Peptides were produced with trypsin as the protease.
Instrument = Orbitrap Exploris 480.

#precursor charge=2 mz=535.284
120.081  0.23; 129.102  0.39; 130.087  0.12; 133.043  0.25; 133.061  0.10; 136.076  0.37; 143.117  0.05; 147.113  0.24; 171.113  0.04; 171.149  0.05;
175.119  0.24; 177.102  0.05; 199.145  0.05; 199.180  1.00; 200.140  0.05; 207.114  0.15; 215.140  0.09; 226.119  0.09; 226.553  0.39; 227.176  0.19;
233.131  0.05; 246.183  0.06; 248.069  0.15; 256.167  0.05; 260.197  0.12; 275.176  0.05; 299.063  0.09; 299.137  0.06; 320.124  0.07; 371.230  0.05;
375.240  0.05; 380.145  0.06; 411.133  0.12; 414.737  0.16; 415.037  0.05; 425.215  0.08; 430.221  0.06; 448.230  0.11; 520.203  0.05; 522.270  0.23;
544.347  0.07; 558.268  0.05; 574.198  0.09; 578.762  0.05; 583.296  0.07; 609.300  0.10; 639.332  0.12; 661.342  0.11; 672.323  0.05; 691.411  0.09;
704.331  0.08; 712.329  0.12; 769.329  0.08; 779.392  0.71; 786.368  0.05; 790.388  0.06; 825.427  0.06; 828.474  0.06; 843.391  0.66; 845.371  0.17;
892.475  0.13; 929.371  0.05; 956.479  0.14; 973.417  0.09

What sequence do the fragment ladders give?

Precursor m/z 535.284, charge 2+, neutral mass 1068.553 Da.

y ladder (C-terminus first), start = water + proton (19.018):
y1 147.113: +128.095 = K
y2 260.197: +113.084 = L/I
y 639.332: +379.135 = an unassigned stretch
y 786.368: +147.036 = M(+15.99)
y 843.391: +57.023 = G
y 956.479: +113.088 = L/I
From: last y ion; to: whole peptide (MH+); difference: 113.08 = L/I

Reading, N- to C-terminus: LLGM[Oxidation][379.135]LK (unresolved stretches are given as masses). I and L are not distinguished.

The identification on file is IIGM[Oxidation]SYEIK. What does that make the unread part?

Gap 379.135 -> SYE (379.138)
Total: 1068.553 Da calculated, 1068.553 Da from the precursor.

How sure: very high, 99%
Marked peaks: 129.10 y1-H2O | 130.09 y1-NH3 | 136.08 Imm-Y | 147.11 y1 | 199.18 a2 | 227.18 b2 | 260.20 y2 | 371.23 y3-H2O | 380.15 internal SYE | 639.33 y5 | 779.39 y7-CH4SO | 786.37 y6 | 843.39 y7 | 892.48 y8-CH4SO | 956.48 y8